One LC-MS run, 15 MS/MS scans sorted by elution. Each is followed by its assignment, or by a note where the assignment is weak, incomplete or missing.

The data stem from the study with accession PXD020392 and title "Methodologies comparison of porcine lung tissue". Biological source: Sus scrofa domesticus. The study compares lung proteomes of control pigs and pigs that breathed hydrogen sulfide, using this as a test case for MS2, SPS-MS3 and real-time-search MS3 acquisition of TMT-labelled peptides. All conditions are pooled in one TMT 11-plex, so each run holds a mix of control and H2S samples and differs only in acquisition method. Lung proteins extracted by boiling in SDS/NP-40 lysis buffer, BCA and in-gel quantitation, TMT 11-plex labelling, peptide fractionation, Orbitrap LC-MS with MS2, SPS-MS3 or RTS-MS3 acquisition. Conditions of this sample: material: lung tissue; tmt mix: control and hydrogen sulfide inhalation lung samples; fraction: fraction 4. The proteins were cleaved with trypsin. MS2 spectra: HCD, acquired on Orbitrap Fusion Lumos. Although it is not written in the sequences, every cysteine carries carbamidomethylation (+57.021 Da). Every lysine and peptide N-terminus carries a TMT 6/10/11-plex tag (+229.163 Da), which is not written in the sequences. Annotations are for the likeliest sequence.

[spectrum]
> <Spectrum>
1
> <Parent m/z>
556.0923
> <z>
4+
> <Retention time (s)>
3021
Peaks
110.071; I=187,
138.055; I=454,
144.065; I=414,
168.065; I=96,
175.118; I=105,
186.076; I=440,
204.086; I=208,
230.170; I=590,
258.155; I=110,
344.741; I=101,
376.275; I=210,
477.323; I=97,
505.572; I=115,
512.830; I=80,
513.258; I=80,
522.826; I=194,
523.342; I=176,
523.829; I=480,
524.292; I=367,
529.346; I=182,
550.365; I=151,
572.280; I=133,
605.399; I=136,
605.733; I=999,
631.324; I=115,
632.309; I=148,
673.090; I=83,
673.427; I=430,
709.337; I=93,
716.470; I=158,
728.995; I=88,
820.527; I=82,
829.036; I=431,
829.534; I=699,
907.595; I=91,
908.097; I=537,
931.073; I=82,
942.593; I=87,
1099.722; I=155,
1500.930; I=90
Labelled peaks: y1 +K at 376.275, y2 +T at 477.323, y6 at 1099.722, y6(2+) at 550.365, y7(2+) +K at 728.995, b2 +EK at 716.470, HexNAc fragment at 138.055, HexNAc fragment at 144.065, HexNAc-2H2O at 168.065, HexNAc-H2O at 186.076, HexNAc at 204.086, Y0(3+) at 605.733, Y1(3+) at 673.427, Y0(2+) at 908.097, intact tag at 230.170
Best hit: EKPPKAT[Glycan:O-HexNAc2]K (confidence 90%)
Calculated mass: 2220.3388 Da
Intensity explained: 53%
Neutral mass: 2220.340 Da

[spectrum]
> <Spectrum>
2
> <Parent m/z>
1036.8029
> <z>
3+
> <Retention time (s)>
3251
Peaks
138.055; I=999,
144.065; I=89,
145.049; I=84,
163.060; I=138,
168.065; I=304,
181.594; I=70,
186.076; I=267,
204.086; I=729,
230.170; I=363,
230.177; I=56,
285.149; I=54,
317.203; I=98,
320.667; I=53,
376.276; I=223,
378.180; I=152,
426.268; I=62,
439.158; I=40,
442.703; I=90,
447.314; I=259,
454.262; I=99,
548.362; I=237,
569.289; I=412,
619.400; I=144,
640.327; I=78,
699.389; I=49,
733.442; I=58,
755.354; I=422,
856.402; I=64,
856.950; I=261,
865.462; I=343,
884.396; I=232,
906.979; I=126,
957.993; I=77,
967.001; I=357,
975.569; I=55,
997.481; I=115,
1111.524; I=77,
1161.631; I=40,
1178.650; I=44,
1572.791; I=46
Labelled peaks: y1 +K at 376.276, y2 +A at 447.314, y3 +T at 548.362, y4 +A at 619.400, y5 +N at 733.442, y7 +EL at 975.569, y9 +AD at 1161.631, b1 +S at 317.203, b2 +H at 454.262, b3 +D at 569.289, b3(2+) at 285.149, b4 +A at 640.327, b4(2+) at 320.667, b5 +D at 755.354, b5(2+) at 378.180, b6 +E at 884.396, b6(2+) at 442.703, b7 +L at 997.481, b8 +N at 1111.524, a2 at 426.268, a6 at 856.402, HexNAc fragment at 138.055, HexNAc fragment at 144.065, HexNAc-2H2O at 168.065, HexNAc-H2O at 186.076, HexNAc at 204.086, Y0(2+) at 865.462, Y1(2+) at 967.001, int HDAD at 439.158, intact tag at 230.170
Best hit: SHDADELN[Glycan:HexNAc2Hex6]ATAK (confidence 90%)
Calculated mass: 3107.3805 Da
Intensity explained: 87%
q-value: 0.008
Neutral mass: 3107.387 Da

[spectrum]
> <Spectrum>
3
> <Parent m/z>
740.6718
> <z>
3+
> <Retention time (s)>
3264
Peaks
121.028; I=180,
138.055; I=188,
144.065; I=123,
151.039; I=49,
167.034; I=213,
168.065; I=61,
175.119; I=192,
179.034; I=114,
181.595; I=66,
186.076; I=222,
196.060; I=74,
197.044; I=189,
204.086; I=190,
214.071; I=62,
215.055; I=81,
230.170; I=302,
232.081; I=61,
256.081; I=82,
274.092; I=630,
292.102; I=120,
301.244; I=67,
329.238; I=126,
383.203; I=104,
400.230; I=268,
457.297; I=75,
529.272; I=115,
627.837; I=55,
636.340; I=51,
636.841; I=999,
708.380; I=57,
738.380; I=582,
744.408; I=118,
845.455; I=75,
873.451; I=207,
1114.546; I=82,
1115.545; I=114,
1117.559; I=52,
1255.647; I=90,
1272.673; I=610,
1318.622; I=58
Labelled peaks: y1 +R at 175.119, y3 +PQ at 400.230, y4 +E at 529.272, b1 +V at 329.238, b2 +Q at 457.297, b5 +GTE at 744.408, b6 +E at 873.451, y3-17 at 383.203, a1 at 301.244, a6 at 845.455, HexNAc fragment at 138.055, HexNAc fragment at 144.065, HexNAc-2H2O at 168.065, HexNAc-H2O at 186.076, HexNAc at 204.086, NeuAc-H2O at 274.092, NeuAc at 292.102, Y0(2+) at 636.841, Y1(2+) at 738.380, Y0 at 1272.673, intact tag at 230.170
Best hit: VQGT[Glycan:O-HexNAc1Hex1NeuAc2]EEPQR (confidence 90%)
Calculated mass: 2218.9903 Da
Intensity explained: 76%
Neutral mass: 2218.994 Da

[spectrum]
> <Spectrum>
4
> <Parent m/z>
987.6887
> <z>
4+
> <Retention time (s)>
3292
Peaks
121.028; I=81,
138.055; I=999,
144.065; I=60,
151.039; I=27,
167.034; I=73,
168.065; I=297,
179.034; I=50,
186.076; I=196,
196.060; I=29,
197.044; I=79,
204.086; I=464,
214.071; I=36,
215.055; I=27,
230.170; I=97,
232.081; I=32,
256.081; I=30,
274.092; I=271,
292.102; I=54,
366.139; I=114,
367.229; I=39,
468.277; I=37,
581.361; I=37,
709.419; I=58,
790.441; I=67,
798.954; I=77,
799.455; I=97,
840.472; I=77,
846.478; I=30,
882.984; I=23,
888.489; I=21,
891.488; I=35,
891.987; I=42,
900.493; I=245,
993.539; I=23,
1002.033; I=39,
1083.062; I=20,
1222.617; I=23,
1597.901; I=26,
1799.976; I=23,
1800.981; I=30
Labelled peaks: y5 at 888.489, b1 +H at 367.229, b2 +T at 468.277, b3 +I at 581.361, b4 +Q at 709.419, b5 +H at 846.478, b6 +F at 993.539, HexNAc fragment at 138.055, HexNAc fragment at 144.065, HexNAc-2H2O at 168.065, HexNAc-H2O at 186.076, HexNAc at 204.086, HexHexNAc at 366.139, Y0(2+) at 798.954, Y1(2+) at 900.493, Y2(2+) at 1002.033, Y3(2+) at 1083.062, Y1 at 1799.976, intact tag at 230.170, Y0(2+) isotope at 799.455, Y1 isotope at 1800.981
Best hit: HTIQHFNNK with an N-glycan of about 2351 Da, composition not settled (confidence 90%)
Neutral mass: 3946.726 Da

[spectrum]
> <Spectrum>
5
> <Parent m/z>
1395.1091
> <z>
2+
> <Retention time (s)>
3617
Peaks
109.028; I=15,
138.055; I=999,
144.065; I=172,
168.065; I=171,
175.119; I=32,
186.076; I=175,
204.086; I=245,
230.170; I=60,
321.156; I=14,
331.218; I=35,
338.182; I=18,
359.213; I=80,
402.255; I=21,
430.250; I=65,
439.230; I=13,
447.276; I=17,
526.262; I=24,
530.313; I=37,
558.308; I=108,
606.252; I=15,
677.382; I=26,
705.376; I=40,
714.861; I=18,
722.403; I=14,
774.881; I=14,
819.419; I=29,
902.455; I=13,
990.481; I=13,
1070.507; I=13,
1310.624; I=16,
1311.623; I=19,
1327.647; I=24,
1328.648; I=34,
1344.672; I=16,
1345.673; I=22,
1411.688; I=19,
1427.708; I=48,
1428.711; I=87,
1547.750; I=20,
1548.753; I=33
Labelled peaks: y1 +R at 175.119, y2 +Y at 338.182, y3 +T at 439.230, y4 +S at 526.262, b1 +E at 359.213, b2 +A at 430.250, b3 +Q at 558.308, b4 +F at 705.376, b5 +N at 819.419, y2-17 at 321.156, b7-17 at 990.481, a1 at 331.218, a2 at 402.255, a3 at 530.313, a4 at 677.382, HexNAc fragment at 138.055, HexNAc fragment at 144.065, HexNAc-2H2O at 168.065, HexNAc-H2O at 186.076, HexNAc at 204.086, Y0 at 1344.672, Y1 at 1547.750, intact tag at 230.170, Y0 isotope at 1345.673, Y1 isotope at 1548.753
Best hit: EAQFNSTYR, glycosylated (about 1445 Da of glycan, composition uncertain) (confidence 90%)
Neutral mass: 2788.204 Da

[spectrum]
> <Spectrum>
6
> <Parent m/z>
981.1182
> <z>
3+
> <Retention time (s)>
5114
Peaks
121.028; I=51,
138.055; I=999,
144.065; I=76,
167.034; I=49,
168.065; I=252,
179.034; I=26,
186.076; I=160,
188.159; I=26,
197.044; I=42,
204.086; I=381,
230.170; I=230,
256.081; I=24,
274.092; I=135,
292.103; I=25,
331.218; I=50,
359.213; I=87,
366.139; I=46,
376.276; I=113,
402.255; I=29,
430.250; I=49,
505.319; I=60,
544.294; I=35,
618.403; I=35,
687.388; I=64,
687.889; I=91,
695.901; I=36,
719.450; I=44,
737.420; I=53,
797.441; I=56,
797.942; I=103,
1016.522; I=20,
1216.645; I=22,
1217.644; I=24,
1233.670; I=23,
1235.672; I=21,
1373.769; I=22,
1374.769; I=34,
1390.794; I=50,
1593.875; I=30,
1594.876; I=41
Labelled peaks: y1 +K at 376.276, y2 +E at 505.319, y3 +L at 618.403, y4 +T at 719.450, b1 +E at 359.213, b2 +A at 430.250, b3 +N at 544.294, a1 at 331.218, a2 at 402.255, HexNAc fragment at 138.055, HexNAc fragment at 144.065, HexNAc-2H2O at 168.065, HexNAc-H2O at 186.076, HexNAc at 204.086, NeuAc-H2O at 274.092, NeuAc at 292.103, HexHexNAc at 366.139, Y0(2+) at 695.901, Y1(2+) at 797.441, Y0 at 1390.794, Y1 at 1593.875, intact tag at 230.170, Y1(2+) isotope at 797.942, Y1 isotope at 1594.876
Best hit: EAN[Glycan:HexNAc3Hex4NeuAc1]QTLEK with an M+2 precursor (confidence 90%)
Calculated mass: 2938.3318 Da
Intensity explained: 84%
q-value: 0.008
Neutral mass: 2940.333 Da (M+2 peak)

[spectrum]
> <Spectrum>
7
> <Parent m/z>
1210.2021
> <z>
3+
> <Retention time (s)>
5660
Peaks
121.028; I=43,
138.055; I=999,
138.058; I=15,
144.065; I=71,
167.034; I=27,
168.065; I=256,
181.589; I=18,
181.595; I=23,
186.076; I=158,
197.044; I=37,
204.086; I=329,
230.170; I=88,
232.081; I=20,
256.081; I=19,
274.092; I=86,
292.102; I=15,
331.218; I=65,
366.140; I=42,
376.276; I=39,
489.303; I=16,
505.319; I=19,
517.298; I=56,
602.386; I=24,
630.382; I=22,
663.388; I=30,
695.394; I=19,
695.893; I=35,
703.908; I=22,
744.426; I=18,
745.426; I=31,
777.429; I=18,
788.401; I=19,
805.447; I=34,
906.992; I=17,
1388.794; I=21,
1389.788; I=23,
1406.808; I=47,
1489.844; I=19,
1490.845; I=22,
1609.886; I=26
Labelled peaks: y1 +K at 376.276, y2 +E at 505.319, y4 +GT at 663.388, y5 +N at 777.429, b1 +T at 331.218, b2 +W at 517.298, b3 +I at 630.382, b4 +N at 744.426, a2 at 489.303, a3 at 602.386, HexNAc fragment at 138.055, HexNAc fragment at 144.065, HexNAc-2H2O at 168.065, HexNAc-H2O at 186.076, HexNAc at 204.086, NeuAc-H2O at 274.092, NeuAc at 292.102, HexHexNAc at 366.140, Y0(2+) at 703.908, Y1(2+) at 805.447, Y2(2+) at 906.992, Y0 at 1406.808, Y1 at 1609.886, intact tag at 230.170
Best hit: TWINGTEK, glycosylated (about 2222 Da of glycan, composition uncertain) (confidence 90%)
Neutral mass: 3627.584 Da

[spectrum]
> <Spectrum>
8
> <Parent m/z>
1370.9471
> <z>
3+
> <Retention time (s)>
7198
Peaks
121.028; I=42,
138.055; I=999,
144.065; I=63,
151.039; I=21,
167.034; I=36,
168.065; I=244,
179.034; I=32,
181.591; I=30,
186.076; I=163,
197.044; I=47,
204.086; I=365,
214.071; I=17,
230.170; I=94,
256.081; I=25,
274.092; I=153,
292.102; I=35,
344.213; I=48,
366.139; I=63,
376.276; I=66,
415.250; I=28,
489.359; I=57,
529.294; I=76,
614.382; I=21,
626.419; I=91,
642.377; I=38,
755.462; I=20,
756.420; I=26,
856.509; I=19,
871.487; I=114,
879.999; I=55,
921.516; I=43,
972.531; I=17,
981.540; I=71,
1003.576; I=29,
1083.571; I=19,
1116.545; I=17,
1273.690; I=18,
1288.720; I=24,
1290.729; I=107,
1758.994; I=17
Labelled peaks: y1 +K at 376.276, y2 +L at 489.359, y3 +H at 626.419, y4 +E at 755.462, y5 +T at 856.509, y6 +F at 1003.576, b1 +N at 344.213, b2 +A at 415.250, b3 +N at 529.294, b4 +L at 642.377, b5 +N at 756.420, b8-17 at 1116.545, a4 at 614.382, HexNAc fragment at 138.055, HexNAc fragment at 144.065, HexNAc-2H2O at 168.065, HexNAc-H2O at 186.076, HexNAc at 204.086, NeuAc-H2O at 274.092, NeuAc at 292.102, HexHexNAc at 366.139, Y0(2+) at 879.999, Y1(2+) at 981.540, Y0 at 1758.994, intact tag at 230.170
Best hit: NANLNFTEHLK carrying about 2352 Da of N-glycan of unsettled composition (confidence 90%)
Neutral mass: 4109.819 Da

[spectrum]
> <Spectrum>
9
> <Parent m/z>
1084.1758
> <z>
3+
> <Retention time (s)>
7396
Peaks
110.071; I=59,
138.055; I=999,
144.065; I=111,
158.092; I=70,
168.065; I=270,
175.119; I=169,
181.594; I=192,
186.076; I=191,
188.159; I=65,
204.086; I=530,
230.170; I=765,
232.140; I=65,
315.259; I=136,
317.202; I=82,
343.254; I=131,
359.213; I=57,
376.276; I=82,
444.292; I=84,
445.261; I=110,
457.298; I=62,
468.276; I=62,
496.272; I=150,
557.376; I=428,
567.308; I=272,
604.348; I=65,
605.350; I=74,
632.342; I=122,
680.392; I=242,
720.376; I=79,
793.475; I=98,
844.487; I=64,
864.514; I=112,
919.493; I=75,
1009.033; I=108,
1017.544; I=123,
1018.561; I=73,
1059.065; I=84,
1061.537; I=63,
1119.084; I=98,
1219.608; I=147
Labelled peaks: y1 +R at 175.119, y2 +G at 232.140, y4 +LV at 444.292, y5 +L at 557.376, y8 +TAD at 844.487, y10 +GC at 1061.537, y12 +SA at 1219.608, b1 +L at 343.254, b2 +N at 457.298, y1-17 at 158.092, a1 at 315.259, HexNAc fragment at 138.055, HexNAc fragment at 144.065, HexNAc-2H2O at 168.065, HexNAc-H2O at 186.076, HexNAc at 204.086, Y0(2+) at 1017.544, Y1(2+) at 1119.084, intact tag at 230.170
Best hit: LN[Glycan:HexNAc2Hex5]TTGVSAGCTADLLVGR (confidence 90%)
Calculated mass: 3249.5007 Da
Intensity explained: 67%
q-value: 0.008
Neutral mass: 3249.506 Da

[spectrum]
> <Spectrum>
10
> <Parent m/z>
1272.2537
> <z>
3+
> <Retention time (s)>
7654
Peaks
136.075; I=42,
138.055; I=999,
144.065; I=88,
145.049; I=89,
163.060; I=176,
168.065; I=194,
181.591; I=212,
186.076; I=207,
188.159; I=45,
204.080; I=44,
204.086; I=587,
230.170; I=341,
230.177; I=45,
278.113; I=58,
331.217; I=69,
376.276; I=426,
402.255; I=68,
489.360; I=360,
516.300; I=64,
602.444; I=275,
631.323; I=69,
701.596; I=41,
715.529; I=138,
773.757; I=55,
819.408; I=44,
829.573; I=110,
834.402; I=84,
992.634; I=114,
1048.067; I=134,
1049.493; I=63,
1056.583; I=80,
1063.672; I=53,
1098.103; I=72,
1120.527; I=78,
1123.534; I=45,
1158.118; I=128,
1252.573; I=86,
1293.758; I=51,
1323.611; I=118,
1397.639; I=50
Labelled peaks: y1 +K at 376.276, y2 +L at 489.360, y3 +L at 602.444, y4 +L at 715.529, y5 +N at 829.573, y6 +Y at 992.634, y7 +A at 1063.672, y9 +TE at 1293.758, b1 +T at 331.217, b2 +A at 402.255, b3 +N at 516.300, b4 +D at 631.323, b6 +TS at 819.408, b8 +TE at 1049.493, b9 +A at 1120.527, b11 +YN at 1397.639, HexNAc fragment at 138.055, HexNAc fragment at 144.065, HexNAc-2H2O at 168.065, HexNAc-H2O at 186.076, HexNAc at 204.086, Y0(2+) at 1056.583, Y1(2+) at 1158.118, int YN at 278.113, Imm-Y at 136.075, intact tag at 230.170
Best hit: TAN[Glycan:HexNAc2Hex8]DTSTEAYNLLLK (confidence 90%)
Calculated mass: 3813.7329 Da
Intensity explained: 79%
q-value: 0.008
Neutral mass: 3813.739 Da

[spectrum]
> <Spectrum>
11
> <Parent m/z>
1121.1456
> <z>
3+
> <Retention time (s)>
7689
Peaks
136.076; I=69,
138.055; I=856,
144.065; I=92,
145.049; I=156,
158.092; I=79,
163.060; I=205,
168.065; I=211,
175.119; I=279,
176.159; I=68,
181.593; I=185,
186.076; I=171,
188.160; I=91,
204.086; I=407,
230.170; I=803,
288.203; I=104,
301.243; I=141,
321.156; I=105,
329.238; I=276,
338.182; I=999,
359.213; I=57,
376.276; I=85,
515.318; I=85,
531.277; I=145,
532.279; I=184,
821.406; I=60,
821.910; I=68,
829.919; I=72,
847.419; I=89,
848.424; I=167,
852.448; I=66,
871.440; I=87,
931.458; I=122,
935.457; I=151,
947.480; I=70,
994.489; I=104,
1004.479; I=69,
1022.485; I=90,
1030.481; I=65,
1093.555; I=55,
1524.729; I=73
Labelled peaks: y1 +R at 175.119, y2 +Y at 338.182, y8 at 1030.481, b1 +V at 329.238, b2 +W at 515.318, y1-17 at 158.092, y2-17 at 321.156, b6-17 at 947.480, a1 at 301.243, HexNAc fragment at 138.055, HexNAc fragment at 144.065, HexNAc-2H2O at 168.065, HexNAc-H2O at 186.076, HexNAc at 204.086, Y0(2+) at 829.919, Y1(2+) at 931.458, Imm-Y at 136.076, intact tag at 230.170
Best hit: VWNSTFIEDYR plus an N-glycan near 1703 Da; its composition is open (confidence 90%)
Neutral mass: 3360.415 Da

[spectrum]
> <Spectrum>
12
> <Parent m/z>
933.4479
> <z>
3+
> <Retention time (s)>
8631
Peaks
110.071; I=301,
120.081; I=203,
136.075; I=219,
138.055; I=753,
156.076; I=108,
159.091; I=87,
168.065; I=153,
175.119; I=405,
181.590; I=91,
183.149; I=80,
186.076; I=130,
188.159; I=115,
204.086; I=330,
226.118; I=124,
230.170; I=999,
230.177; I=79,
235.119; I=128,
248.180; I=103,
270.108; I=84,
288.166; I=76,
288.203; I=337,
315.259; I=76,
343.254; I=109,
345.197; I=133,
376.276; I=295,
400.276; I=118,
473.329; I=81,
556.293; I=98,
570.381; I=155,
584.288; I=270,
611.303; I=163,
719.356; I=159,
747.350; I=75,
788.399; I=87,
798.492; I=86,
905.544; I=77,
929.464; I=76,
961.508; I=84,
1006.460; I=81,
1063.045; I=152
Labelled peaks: y1 +R at 175.119, y7 at 905.544, b1 +D at 345.197, HexNAc fragment at 138.055, HexNAc-2H2O at 168.065, HexNAc-H2O at 186.076, HexNAc at 204.086, Y0(2+) at 961.508, Y1(2+) at 1063.045, Imm-Y at 136.075, intact tag at 230.170
Best hit: DNATEQEILVYLER, glycosylated (about 876 Da of glycan, composition uncertain) (confidence 90%)
Neutral mass: 2797.322 Da

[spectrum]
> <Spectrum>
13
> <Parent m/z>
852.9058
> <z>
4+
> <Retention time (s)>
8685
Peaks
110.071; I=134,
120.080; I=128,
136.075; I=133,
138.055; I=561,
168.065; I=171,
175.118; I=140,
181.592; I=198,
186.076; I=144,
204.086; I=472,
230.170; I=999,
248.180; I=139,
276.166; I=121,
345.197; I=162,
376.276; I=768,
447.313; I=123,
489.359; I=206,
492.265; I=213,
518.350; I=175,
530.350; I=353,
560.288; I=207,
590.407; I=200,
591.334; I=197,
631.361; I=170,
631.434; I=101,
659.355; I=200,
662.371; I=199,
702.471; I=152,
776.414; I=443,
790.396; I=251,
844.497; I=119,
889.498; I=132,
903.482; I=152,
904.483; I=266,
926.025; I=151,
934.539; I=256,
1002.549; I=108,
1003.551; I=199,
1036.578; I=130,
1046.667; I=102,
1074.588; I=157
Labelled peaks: no assignments
Best hit: unassigned
Neutral mass: 3407.594 Da

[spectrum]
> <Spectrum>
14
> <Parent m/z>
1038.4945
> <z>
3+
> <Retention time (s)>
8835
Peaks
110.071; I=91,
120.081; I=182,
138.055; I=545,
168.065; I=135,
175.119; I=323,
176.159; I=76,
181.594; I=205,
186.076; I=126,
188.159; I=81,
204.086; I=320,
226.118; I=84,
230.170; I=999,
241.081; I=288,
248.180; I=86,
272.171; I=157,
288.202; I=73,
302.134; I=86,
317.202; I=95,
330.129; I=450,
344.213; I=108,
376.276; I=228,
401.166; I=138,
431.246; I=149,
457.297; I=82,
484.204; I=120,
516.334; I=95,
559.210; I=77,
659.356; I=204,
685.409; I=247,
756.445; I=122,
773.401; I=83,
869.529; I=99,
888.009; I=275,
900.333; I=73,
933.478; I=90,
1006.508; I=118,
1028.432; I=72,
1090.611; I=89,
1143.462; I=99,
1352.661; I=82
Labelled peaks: no assignments
Best hit: no confident match
Neutral mass: 3112.462 Da

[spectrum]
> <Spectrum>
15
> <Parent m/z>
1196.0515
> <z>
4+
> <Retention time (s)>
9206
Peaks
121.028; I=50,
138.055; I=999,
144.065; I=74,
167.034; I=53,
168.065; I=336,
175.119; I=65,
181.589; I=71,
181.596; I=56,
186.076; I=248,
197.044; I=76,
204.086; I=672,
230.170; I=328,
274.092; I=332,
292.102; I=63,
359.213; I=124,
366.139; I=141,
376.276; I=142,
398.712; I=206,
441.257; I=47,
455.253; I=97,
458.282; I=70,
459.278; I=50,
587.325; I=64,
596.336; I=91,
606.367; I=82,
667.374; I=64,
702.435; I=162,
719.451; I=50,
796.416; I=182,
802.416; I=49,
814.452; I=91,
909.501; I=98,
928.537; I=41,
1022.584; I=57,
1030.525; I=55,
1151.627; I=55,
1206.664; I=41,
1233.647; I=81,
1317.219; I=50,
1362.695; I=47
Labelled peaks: no assignments
Best hit: unidentified
Neutral mass: 4780.177 Da